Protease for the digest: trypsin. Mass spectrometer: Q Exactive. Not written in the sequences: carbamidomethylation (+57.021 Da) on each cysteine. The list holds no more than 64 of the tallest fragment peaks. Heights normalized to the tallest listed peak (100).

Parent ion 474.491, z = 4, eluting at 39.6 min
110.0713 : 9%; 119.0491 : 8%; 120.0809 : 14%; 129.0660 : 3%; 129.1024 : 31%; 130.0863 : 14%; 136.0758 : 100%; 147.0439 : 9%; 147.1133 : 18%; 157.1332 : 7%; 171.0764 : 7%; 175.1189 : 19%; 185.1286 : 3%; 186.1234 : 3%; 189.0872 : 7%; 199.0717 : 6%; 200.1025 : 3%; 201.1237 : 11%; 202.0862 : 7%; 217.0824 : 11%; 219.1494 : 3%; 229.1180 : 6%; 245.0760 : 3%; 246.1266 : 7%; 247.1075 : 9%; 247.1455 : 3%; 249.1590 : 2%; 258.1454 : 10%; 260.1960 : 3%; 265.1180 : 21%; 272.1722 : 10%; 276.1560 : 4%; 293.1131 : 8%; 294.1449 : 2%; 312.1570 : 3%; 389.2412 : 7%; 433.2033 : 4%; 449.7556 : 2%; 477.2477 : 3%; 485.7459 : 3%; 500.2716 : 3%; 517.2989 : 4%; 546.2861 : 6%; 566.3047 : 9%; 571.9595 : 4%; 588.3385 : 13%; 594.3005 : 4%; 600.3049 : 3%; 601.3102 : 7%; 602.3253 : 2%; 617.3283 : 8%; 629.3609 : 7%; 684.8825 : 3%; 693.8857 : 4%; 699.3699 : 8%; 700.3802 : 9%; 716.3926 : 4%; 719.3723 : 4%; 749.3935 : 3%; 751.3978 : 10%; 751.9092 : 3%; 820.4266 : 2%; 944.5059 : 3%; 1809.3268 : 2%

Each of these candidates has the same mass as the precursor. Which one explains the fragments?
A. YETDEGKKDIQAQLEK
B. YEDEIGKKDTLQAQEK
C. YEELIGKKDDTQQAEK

The answer is A. b and y ions with a match: 11 for A, 4 for B and 3 for C.

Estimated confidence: firm, 99%
Fragment assignments:
129.10: y1-H2O
130.09: y1-NH3
136.08: Imm-Y
147.11: y1
186.12: int. GK
189.09: int. TD-CO
199.07: int. TD-H2O
200.10: int. QA
201.12: int. DI-CO
217.08: int. TD
229.12: int. DI
245.08: int. DE
258.15: y2-H2O
265.12: a2
276.16: y2
293.11: b2
389.24: y3
500.27: y4-NH3
517.30: y4
588.34: y5
629.36: y11²⁺
684.88: y12-H2O²⁺
693.89: y12²⁺
699.37: y6-NH3
716.39: y6
751.40: y13²⁺
944.51: y8